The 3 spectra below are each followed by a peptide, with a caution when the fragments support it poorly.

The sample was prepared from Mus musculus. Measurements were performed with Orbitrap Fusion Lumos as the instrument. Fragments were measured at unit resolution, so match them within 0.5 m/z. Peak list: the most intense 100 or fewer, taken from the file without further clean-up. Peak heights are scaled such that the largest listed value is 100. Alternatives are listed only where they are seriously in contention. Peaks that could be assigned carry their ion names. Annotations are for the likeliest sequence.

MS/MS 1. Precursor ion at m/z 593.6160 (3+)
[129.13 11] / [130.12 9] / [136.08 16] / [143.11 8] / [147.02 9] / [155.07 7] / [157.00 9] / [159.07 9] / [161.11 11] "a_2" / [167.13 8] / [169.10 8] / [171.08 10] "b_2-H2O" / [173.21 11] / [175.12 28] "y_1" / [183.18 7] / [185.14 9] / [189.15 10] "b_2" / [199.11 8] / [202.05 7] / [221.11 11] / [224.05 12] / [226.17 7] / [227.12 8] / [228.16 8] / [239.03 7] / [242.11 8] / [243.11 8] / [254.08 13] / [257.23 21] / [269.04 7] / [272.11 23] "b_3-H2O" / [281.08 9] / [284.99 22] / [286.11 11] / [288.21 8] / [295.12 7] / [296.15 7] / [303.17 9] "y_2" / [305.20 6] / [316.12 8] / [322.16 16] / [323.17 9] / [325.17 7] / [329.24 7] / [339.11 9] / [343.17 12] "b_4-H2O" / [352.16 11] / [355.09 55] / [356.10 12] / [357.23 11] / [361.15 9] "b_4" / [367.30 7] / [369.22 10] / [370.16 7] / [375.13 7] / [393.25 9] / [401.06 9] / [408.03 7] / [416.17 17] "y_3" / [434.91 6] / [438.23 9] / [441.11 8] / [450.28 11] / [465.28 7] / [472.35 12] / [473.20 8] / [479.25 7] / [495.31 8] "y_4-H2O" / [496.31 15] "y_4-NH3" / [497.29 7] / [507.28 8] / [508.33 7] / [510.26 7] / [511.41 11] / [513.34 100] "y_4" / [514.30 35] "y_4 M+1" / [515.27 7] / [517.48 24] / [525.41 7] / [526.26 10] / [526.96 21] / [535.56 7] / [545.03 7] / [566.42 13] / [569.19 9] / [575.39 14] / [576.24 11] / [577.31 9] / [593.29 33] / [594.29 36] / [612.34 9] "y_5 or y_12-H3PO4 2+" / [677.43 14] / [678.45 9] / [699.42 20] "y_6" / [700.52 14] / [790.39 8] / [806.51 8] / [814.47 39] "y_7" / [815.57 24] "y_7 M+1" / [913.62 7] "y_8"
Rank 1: TSTAPSS(+79.97)PGVDSVPLQR (55%) / TS(+79.97)TAPSSPGVDSVPLQR (20%) / TST(+79.97)APSSPGVDSVPLQR (10%) / TSTAPS(+79.97)SPGVDSVPLQR (5%)
Positional isomers that this scan does not fully resolve.

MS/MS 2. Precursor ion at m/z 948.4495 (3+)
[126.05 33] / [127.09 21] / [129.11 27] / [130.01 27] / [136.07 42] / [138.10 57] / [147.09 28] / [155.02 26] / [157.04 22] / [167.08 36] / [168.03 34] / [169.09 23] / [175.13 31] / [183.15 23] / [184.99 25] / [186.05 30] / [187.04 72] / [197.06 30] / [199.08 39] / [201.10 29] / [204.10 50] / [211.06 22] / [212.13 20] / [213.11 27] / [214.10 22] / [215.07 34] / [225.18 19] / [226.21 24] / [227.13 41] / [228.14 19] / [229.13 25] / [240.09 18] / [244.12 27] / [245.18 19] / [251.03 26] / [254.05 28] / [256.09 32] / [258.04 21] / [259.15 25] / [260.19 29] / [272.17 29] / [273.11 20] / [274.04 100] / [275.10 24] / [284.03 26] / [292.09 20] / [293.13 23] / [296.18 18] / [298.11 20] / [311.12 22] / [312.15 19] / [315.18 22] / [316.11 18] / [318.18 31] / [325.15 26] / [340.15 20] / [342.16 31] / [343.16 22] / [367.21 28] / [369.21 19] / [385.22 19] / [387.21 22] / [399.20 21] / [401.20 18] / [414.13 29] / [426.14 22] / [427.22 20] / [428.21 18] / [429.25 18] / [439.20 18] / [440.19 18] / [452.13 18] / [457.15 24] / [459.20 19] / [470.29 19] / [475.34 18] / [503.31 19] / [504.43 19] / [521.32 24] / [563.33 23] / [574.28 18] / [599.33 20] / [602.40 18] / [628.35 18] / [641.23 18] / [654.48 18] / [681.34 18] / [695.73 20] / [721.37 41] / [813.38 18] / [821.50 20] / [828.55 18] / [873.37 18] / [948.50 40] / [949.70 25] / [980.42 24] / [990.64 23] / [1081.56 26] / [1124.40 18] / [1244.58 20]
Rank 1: no peptide assigned

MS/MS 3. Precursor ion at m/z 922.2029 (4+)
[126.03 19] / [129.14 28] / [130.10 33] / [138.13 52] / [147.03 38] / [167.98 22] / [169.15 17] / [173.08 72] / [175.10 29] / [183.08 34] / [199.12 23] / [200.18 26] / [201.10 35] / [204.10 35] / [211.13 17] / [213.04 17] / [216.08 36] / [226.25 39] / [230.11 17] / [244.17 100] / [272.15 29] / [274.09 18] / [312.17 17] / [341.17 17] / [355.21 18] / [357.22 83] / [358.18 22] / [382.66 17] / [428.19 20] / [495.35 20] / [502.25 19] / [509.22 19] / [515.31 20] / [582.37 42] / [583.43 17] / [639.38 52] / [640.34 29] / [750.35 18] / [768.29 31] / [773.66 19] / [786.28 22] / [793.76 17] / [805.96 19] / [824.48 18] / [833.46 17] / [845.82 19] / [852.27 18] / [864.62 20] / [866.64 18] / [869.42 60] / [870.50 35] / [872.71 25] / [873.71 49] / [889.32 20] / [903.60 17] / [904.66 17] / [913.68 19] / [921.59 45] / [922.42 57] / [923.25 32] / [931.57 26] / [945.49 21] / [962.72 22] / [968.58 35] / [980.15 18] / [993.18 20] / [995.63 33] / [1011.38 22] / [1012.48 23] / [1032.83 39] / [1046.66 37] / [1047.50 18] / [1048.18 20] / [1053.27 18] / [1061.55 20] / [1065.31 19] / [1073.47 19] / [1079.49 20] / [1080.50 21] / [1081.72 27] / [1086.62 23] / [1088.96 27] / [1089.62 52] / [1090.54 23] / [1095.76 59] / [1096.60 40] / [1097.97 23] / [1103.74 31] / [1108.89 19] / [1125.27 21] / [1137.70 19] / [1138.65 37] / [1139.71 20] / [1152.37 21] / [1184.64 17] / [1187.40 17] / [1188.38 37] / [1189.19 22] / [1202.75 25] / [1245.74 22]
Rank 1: none found